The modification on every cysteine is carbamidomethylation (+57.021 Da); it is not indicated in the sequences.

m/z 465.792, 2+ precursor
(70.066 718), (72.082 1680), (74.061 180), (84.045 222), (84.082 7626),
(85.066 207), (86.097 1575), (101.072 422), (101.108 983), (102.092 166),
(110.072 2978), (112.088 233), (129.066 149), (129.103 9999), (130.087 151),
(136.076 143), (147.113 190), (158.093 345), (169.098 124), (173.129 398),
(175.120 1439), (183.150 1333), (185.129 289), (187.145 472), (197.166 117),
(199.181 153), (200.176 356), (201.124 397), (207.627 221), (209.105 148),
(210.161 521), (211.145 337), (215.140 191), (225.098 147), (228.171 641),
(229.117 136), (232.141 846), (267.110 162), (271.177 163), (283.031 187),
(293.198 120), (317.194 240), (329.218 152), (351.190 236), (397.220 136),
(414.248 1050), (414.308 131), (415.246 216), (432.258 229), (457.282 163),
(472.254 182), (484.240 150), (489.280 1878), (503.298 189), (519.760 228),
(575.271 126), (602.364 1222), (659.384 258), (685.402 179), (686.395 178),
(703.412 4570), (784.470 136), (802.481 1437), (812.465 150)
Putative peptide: KVTLGGSIR, confident, 99%
Matched intensity: 55%; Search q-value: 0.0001; Measured neutral mass: 929.569 Da; Order not shown by the fragments: G6-I8
Peak annotations: 84.082 (imm(K-NH3)), 703.412 (y7), 489.280 (y5), 72.082 (imm(V)), 86.097 (imm(L/I)), 175.120 (y1), 802.481 (y8), 602.364 (y6), 414.248 (y4-H2O), 101.108 (a1), 228.171 (b2), 210.161 (b2-H2O), 200.176 (a2), 158.093 (y1-NH3), 211.145 (b2-NH3), 112.088 (imm(R-NH3)), 432.258 (y4), 207.627 (y4-H2O²⁺), 472.254 (y5-NH3), 74.061 (imm(T)), 685.402 (y7-H2O), 271.177 (y2-NH3), 457.282 (parent-NH3²⁺), 329.218 (b3), 784.470 (y8-H2O)

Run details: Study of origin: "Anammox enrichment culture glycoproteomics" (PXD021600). The study covers Candidatus Kuenenia stuttgartensis and Candidatus Brocadia sapporoensis. Sample details: material: enrichment culture biomass. The peptides come from proteins digested with trypsin. Instrument: Q Exactive (fragmentation by HCD).